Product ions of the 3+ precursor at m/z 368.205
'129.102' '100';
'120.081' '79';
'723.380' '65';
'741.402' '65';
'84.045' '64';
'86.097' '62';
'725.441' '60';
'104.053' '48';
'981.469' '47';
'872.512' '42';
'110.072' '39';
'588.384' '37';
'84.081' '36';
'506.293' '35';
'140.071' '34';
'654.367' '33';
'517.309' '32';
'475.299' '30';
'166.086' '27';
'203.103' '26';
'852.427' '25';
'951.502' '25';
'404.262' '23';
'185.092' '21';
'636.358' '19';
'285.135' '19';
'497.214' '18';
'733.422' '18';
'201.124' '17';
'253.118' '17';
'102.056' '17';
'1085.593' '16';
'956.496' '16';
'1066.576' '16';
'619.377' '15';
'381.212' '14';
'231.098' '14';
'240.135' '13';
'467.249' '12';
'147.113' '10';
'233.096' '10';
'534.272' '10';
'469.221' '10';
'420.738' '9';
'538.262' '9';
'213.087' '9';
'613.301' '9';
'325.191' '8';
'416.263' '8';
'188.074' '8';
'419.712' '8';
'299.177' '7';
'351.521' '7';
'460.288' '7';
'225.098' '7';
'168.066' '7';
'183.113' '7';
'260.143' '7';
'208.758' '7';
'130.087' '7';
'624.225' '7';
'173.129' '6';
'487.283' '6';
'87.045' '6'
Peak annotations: y1-H2O = 129.102 | immonium F = 120.081 | immonium E-H2O = 84.045 | immonium L/I = 86.097 | y6 = 725.441 | y7 = 872.512 | immonium H = 110.072 | y5 = 588.384 | immonium K-NH3 = 84.081 | y4 = 475.299 | a2 = 203.103 | y3 = 404.262 | b4-H2O = 497.214 | a1 = 102.056 | b8 = 956.496 | b2 = 231.098 | y1 = 147.113 | b2-H2O = 213.087 | y8+++ = 325.191 | y1-NH3 = 130.087 | y8++ = 487.283
Candidates:
  ETFHLATRK (99%)
PTMs: none; Chemical formula: C49H79N15O14; Calculated mass: 1101.5931 Da; Matched intensity: 47%; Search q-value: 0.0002; Protein match: Protein polybromo-1 (PBRM1, Q86U86); Species: Homo sapiens; Precursor neutral mass: 1101.593 Da

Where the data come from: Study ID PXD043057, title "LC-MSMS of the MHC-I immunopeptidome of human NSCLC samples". Biological source: Homo sapiens. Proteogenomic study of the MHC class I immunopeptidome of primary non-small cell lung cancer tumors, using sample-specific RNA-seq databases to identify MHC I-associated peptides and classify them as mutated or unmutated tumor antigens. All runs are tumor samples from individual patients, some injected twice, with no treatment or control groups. Sample conditions: material: lung tumor tissue; clinical group: non-small cell lung carcinoma; extract: MHC class I immunoprecipitation (W6/32), eluted peptides. Enzyme field: none; sample not digested. Data acquired on orbitrap.